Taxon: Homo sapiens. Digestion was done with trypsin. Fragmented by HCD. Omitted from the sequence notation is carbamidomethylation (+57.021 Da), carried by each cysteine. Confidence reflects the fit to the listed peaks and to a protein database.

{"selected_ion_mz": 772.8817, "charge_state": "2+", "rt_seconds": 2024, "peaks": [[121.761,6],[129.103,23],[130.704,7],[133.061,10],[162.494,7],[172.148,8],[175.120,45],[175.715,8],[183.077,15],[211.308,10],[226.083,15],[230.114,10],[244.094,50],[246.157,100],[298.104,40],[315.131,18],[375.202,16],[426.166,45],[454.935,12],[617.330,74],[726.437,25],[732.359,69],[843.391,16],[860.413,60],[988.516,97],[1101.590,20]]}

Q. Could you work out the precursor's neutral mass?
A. Subtract 1.00728 from the m/z and multiply the result by 2: 1543.749 Da.

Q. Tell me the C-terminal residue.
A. R, arginine.

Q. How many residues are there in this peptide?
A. Length: 13 residues.

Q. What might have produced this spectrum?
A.
  EADQLKQDLQ(deam)EAR | almost certain

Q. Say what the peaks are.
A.
175.120  y1
183.077  b2-H2O
244.094  DQ internal
246.157  y2
298.104  b3-H2O
315.131  ADQ internal
375.202  y3
426.166  b4-H2O
617.330  y5
732.359  y6
843.391  y7-NH3
860.413  y7
988.516  y8
1101.590  y9

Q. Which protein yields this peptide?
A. Merlin (NF2, P35240), residues 450 to 462.

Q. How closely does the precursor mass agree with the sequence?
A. Theory gives m/z 772.8812; the error is then +0.7 ppm.